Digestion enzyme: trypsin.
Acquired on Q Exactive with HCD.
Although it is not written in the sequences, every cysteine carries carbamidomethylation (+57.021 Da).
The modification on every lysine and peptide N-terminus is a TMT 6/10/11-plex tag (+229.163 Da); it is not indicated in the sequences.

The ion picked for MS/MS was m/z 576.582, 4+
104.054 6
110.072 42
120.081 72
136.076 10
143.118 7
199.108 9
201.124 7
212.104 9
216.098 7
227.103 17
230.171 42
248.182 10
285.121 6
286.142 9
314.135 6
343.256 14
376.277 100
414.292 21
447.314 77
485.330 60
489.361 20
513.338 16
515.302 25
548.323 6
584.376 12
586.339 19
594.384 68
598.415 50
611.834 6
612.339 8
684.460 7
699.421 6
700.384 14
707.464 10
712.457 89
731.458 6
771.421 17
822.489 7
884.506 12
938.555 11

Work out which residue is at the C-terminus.
That is lysine (K).

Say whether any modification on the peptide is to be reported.
No, none.

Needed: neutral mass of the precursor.
2302.299 Da, from (m/z − 1.00728) × 4.

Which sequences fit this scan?
LAALNPESNTAGLDIFAK [0.99]

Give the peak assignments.
y1 at 376.28; y2 at 447.31; y3 at 594.38; y4 at 707.46; y5 at 822.49; b1 at 343.26; b2 at 414.29; b3 at 485.33; b4 at 598.42; b5 at 712.46; b7 at 938.56; a5 at 684.46; PE-28 internal at 199.11; NP internal at 212.10; NT internal at 216.10; PE internal at 227.10; GLD internal at 286.14; PES internal at 314.14; imm F at 120.08; tag ion at 230.17

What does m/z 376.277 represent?
The signal at m/z 376.277 is annotated y1: the last residue (K), charge 1+.

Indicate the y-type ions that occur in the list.
y1, y2, y3, y4 and y5.

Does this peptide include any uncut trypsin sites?
Zero.